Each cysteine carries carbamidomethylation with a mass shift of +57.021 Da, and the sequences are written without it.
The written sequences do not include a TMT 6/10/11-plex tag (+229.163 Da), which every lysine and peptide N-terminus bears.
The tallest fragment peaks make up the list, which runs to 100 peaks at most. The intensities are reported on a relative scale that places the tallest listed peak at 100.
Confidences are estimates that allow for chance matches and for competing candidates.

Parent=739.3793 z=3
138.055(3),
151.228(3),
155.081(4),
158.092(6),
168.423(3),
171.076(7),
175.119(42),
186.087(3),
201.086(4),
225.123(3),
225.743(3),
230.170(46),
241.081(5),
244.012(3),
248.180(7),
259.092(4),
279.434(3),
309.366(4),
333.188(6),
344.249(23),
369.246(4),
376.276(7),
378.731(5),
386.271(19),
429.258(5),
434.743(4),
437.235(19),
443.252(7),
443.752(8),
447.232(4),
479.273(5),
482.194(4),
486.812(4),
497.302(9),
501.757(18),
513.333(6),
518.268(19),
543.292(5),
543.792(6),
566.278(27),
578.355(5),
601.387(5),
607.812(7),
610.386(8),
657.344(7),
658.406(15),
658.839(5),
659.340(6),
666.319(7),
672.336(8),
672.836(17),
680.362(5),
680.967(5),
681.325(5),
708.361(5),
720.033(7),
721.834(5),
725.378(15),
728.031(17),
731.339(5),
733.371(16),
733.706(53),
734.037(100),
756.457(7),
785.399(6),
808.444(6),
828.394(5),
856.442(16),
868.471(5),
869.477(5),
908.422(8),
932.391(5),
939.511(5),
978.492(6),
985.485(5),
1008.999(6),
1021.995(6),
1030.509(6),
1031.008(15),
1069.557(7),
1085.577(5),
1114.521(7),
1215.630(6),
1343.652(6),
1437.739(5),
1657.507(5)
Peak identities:
175.119	y1
333.188	y3
447.232	y4
518.268	y5
437.235	y8++
501.757	y9++
566.278	y10++
666.319	y12++
386.271	b1
756.457	b4
378.731	b4++
443.252	b5++
1085.577	b7
543.292	b7++
607.812	b8++
1343.652	b9
672.336	b9++
158.092	y1-NH3
657.344	y6-NH3
785.399	y7-NH3
856.442	y8-NH3
985.485	y9-NH3
1114.521	y10-NH3
721.834	y13-H2O++
497.302	b2-NH3
610.386	b3-NH3
868.471	b5-NH3
434.743	b5-NH3++
939.511	b6-NH3
733.371	precursor-H2O+++
733.706	precursor-NH3+++
186.087	int. AN
201.086	int. EA
241.081	int. EE-H2O
259.092	int. EE
230.170	intact tag
443.752	b5++ isotope
543.792	b7++ isotope
734.037	precursor-NH3+++ isotope
869.477	b5-NH3 isotope
Likeliest peptide: RQLEEAEEEAQRANASR, 99%
PTMs: only the fixed ones
Molecular formula: C86[13C]4H151N30[15N]O34
Share of listed intensity explained: 64%
Cleavages seen: 10 of 16
Source protein: Myosin-9 (MYH9, P35579)
Protein's organism: Homo sapiens
Neutral mass: 2215.116 Da
Order taken from the database: Q2-E4, A6-E7, A10-R12, A15-S16

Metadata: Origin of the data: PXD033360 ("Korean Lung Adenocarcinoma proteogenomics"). The sample derives from Homo sapiens. Conditions of this sample: material: lung tissue; clinical group: never-smoker lung adenocarcinoma without EGFR or ALK alteration; extract: tryptic peptides, high-pH reversed-phase fraction, global proteome; fraction: 3. Digestion enzyme: trypsin. Measured on Q Exactive (HCD).